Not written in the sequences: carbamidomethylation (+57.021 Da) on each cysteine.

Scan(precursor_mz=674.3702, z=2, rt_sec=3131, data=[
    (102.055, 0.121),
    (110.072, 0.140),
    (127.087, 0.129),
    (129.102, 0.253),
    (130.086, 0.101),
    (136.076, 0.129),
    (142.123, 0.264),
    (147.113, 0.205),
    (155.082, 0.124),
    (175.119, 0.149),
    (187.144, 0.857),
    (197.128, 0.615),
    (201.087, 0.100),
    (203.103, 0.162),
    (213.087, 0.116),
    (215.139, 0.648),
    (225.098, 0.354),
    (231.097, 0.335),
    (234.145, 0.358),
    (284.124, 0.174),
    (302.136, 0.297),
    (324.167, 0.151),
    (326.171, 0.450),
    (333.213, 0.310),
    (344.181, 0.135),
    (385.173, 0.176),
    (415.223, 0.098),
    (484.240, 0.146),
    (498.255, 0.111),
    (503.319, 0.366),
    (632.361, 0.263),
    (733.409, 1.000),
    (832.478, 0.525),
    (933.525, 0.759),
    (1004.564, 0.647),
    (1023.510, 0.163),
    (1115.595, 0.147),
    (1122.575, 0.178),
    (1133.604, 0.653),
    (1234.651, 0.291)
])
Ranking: {"ITEATVTEGIVSK": "99%"}
Modified residues: none; Backbone bonds with an ion: 11 of 12; Observed mass: 1346.726 Da; Order taken from the database: G9-I10
Labelled peaks:
imm E: 102.06
y1-H2O: 129.10
y1-NH3: 130.09
y1: 147.11
a2: 187.14
b2-H2O: 197.13
EA internal: 201.09
TE-CO internal: 203.10
TE-H2O internal: 213.09
b2: 215.14
TE internal: 231.10
y2: 234.15
TEA-H2O internal: 284.12
TEA internal: 302.14
b3-H2O: 326.17
y3: 333.21
b3: 344.18
b4: 415.22
b5-H2O: 498.26
y5: 503.32
y6: 632.36
y7: 733.41
y8: 832.48
y9: 933.53
y10: 1004.56
y11-H2O: 1115.60
y11: 1133.60
y12: 1234.65

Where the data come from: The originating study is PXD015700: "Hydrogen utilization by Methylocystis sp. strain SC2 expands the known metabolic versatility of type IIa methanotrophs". Organism of origin: Methylocystis hydrogenophila. The sample: strain: SC2; material: cells. The digest was prepared with trypsin. Mass spectrometer used: Q Exactive.